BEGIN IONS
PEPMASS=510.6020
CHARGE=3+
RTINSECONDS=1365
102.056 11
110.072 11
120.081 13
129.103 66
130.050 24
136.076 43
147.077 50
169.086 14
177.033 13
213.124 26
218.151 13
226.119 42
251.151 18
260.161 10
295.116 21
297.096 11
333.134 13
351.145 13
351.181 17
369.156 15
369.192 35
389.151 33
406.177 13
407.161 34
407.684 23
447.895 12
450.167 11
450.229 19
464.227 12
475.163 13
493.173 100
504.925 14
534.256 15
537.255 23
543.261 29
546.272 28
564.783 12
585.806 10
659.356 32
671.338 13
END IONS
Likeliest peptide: NERHYGGLTGLNKA
Reliability: strong
Other candidates: n/a
Formula: C65H104N22O21; Theoretical neutral mass: 1528.7746 Da; Neutral mass: 1528.784 Da; Residues the ladder does not order: N1-H4, Y5-G7, T9-G10, L11-N12, K13-A14
Fragment assignments: 102.056 immonium E, 110.072 immonium H, 136.076 immonium Y, 218.151 y2, 407.684 b7^2, 464.227 b8^2, 504.925 prec-17^3, 534.256 b10-18^2, 537.255 b4, 543.261 b10^2

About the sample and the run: Organism(s): Mus musculus. Recorded for this sample: material: brain; strain: C57BL/KS; genotype: Lepr db/+; health: lean control; time: age 15 weeks. The peptides were not produced by a protease digestion step. How were the ions fragmented? By HCD.